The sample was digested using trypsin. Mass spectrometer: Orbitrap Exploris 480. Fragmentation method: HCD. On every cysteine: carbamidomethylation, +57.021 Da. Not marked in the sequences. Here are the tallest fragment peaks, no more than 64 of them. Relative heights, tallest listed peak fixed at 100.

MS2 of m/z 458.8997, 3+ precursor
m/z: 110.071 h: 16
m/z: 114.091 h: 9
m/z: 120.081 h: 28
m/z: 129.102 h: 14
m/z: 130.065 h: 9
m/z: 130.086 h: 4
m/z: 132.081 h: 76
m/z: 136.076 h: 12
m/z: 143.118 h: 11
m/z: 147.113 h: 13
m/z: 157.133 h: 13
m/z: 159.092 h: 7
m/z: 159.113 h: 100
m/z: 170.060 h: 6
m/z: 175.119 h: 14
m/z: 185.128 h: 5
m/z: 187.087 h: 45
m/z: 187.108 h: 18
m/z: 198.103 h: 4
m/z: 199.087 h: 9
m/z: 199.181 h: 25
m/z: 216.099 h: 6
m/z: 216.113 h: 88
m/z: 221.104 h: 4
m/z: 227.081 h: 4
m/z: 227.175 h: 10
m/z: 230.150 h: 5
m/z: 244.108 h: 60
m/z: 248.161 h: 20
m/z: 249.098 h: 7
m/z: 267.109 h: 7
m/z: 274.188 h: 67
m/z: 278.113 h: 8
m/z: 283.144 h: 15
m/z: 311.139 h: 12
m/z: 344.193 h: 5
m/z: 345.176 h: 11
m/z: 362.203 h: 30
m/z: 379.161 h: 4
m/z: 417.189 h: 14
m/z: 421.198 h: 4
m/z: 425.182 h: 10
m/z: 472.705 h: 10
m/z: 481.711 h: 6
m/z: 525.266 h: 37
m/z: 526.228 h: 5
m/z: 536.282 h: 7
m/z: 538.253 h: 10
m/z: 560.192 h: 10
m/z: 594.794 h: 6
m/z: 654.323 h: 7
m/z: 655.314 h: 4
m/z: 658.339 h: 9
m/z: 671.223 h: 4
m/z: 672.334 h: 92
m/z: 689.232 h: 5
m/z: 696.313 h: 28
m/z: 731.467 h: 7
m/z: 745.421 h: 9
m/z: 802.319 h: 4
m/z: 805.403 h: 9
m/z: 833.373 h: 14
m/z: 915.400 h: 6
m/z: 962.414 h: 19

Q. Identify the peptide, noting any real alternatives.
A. SVLIEHCFDVR
Match confidence: 0.99
Also possible: none close

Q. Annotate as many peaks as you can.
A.
y1 175.119
y2 274.188
y4 536.282
y5 696.313
y6 833.373
y6(2+) 417.189
y7 962.414
y7(2+) 481.711
y8(2+) 538.253
y9(2+) 594.794
b2 187.108
y7-H2O(2+) 472.705
a2 159.113
HCFD internal 560.192
immonium H 110.071
immonium F 120.081